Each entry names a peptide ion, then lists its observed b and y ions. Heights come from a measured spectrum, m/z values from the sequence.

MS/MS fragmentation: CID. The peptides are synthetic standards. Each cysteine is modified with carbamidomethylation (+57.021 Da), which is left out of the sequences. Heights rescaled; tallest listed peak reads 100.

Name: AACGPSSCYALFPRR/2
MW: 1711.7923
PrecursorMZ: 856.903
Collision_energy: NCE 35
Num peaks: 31
303.112 6 b3
331.220 4 y2
360.134 2 b4
428.273 28 y3
457.186 4 b5
461.767 6 y7++
541.782 19 y8++
544.218 4 b6
575.341 17 y4
585.298 21 y9++
628.814 15 y10++
631.250 9 b7
677.340 68 y11++
688.425 32 y5
705.851 100 y12++
759.462 19 y6
769.848 17 b14++
785.866 83 y13++
791.281 19 b8
821.385 62 y14++
922.526 17 y7
954.344 9 b9
1025.381 11 b10
1082.556 15 y8
1138.466 9 b11
1169.588 6 y9
1285.534 21 b12
1353.673 9 y11
1382.587 2 b13
1410.695 4 y12
1538.688 43 b14

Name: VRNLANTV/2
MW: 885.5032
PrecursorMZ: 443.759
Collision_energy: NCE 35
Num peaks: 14
219.134 32 y2
256.177 5 b2
333.177 17 y3
334.696 4 b6++
370.220 5 b3
385.219 100 b7++
394.225 12 y7++
404.214 10 y4
483.304 21 b4
554.341 44 b5
631.341 5 y6
668.384 57 b6
769.432 40 b7
787.442 2 y7

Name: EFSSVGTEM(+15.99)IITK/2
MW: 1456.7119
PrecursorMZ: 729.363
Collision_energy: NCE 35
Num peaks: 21
248.160 5 y2
277.118 2 b2
361.245 5 y3
451.182 1 b4
474.329 3 y4
504.276 5 y9++
547.792 2 y10++
550.251 9 b5
591.308 5 y11++
607.272 2 b6
621.364 5 y5
708.320 1 b7
750.407 8 y6
851.454 9 y7
908.476 100 y8
1007.544 10 y9
1094.576 5 y10
1097.482 4 b10
1181.608 10 y11
1210.566 6 b11
1311.614 3 b12

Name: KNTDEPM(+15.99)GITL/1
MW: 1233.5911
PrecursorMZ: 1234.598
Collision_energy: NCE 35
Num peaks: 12
459.220 5 b4
588.262 15 b5
647.343 89 y6
685.315 3 b6
776.386 18 y7
832.351 8 b7
889.372 5 b8
891.413 1 y8
992.461 4 y9
1002.456 100 b9
1103.504 41 b10
1106.503 10 y10

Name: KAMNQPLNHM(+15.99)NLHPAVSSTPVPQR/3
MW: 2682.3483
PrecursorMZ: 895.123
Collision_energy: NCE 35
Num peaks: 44
400.230 5 y3
445.223 2 b4
569.814 3 y11++
573.281 4 b5
591.281 1 b10++
596.352 12 y5
638.344 5 y12++
648.303 3 b11++
670.334 1 b6
694.886 3 y13++
697.399 5 y6
704.845 9 b12++
751.907 4 y14++
773.374 55 b13++
783.418 2 b7
784.431 7 y7
821.901 2 b14++
825.425 9 y15++
857.419 4 b15++
871.463 15 y8
906.953 3 b16++
950.976 7 y17++
970.532 7 y9
993.985 1 b18++
1007.518 2 y18++
1034.520 3 b9
1041.569 6 y10
1044.509 4 b19++
1056.044 37 y19++
1093.036 1 b20++
1120.074 3 y20++
1138.621 100 y11
1142.570 7 b21++
1177.095 6 y21++
1181.555 2 b10
1191.096 1 b22++
1242.615 3 y22++
1255.126 2 b23++
1275.680 8 y12
1278.134 3 y23++
1388.765 1 y13
1408.682 4 b12
1502.807 1 y14
1545.741 3 b13